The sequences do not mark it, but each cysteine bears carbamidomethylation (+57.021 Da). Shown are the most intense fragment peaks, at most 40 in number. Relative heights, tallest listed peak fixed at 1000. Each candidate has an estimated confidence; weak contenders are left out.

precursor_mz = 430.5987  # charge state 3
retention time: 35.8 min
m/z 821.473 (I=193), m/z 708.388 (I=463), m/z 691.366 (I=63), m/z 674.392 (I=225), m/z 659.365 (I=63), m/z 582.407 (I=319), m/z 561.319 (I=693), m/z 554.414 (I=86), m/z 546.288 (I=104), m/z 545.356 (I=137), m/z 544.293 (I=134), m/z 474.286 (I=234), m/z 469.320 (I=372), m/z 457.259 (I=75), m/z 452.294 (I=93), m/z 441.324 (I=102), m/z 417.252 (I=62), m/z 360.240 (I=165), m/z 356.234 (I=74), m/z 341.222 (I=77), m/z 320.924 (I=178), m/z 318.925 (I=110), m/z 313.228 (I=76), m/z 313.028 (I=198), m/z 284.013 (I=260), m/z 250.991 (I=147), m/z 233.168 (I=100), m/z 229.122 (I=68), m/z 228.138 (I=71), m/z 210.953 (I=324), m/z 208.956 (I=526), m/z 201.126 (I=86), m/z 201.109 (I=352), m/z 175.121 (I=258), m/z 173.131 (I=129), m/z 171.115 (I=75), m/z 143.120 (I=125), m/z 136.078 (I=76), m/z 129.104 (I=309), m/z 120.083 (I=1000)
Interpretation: KGLGILFSNGKR (prob. 99%)
Modifications: none
Calculated monoisotopic mass: 1288.7616 Da
Mass error: +9.8 ppm
Bond coverage: 7 of 11
Protein: Cytochrome P450 2C18 (CYP2C18, P33260)
Residues: 108-119
Measured neutral mass: 1288.774 Da
Order not fixed by the main ion series: K1-G4, G10-K11
What each peak is: 175.121 is y1 | 360.240 is y3 | 474.286 is y4 | 561.319 is y5 | 708.388 is y6 | 821.473 is y7 | 356.234 is b4 | 469.320 is b5 | 582.407 is b6 | 457.259 is y4-NH3 | 544.293 is y5-NH3 | 691.366 is y6-NH3 | 452.294 is b5-NH3 | 441.324 is a5 | 554.414 is a6 | 143.120 is int. GL-CO | 171.115 is int. GL | 228.138 is int. GLG | 341.222 is int. GLGI | 120.083 is immonium F

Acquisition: Species of origin: Homo sapiens. Peptide fragmentation: HCD.